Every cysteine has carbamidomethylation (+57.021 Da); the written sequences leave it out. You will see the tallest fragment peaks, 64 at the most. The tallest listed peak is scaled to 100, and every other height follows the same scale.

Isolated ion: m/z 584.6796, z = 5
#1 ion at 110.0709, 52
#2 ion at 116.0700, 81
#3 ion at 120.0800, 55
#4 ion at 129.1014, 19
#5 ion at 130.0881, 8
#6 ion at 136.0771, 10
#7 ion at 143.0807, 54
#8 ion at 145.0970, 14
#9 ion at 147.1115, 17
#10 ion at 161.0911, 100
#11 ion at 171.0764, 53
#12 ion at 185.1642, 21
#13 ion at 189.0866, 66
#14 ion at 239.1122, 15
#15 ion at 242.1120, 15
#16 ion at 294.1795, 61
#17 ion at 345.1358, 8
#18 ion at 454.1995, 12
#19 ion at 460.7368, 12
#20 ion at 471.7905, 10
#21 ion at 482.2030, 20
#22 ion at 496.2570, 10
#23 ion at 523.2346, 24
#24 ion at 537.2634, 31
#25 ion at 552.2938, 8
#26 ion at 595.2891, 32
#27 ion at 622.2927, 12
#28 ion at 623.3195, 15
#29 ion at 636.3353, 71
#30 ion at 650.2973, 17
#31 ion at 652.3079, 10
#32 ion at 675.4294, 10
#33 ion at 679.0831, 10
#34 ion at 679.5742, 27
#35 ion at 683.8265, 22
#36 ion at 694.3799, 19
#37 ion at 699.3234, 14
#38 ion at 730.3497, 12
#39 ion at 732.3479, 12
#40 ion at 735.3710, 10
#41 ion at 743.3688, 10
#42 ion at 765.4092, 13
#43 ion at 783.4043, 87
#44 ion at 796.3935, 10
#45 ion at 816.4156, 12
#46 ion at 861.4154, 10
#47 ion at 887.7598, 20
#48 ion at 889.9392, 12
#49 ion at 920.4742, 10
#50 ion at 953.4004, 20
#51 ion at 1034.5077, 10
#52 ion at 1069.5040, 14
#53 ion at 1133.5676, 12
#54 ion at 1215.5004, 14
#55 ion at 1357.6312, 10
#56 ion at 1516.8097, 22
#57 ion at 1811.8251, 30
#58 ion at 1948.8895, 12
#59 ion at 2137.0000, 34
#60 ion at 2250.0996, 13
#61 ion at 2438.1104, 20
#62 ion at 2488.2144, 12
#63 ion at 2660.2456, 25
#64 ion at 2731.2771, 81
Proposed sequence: STAGDTHLGGEDFDNRLVNHFVNEFK (confident)
Monoisotopic mass: 2918.3583 Da
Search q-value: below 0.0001
Peak identities:
imm. H: 110.0709
imm. F: 120.0800
y1-H2O: 129.1014
y1-NH3: 130.0881
y1: 147.1115
a2: 161.0911
b2-H2O: 171.0764
b2: 189.0866
internal-TH: 239.1122
b3-H2O: 242.1120
y2: 294.1795
y7++: 460.7368
y4: 537.2634
y5: 636.3353
y6: 783.4043
y20+++: 796.3935
y13++: 816.4156
y14++: 889.9392
y7: 920.4742
y8: 1034.5077
y9: 1133.5676
y24-NH3++: 1357.6312
y12: 1516.8097
b20: 2137.0000
y19: 2250.0996
y21: 2488.2144
y23: 2660.2456
y24: 2731.2771

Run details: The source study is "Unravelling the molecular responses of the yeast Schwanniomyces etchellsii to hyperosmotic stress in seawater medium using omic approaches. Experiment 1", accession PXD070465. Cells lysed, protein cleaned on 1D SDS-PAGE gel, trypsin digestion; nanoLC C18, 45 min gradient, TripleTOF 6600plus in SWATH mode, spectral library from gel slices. Recorded for this sample: organism: Schwanniomyces etchellsii; strain: CECT 11406; material: yeast cells. Protease used: trypsin. MS/MS acquired on TripleTOF 6600+.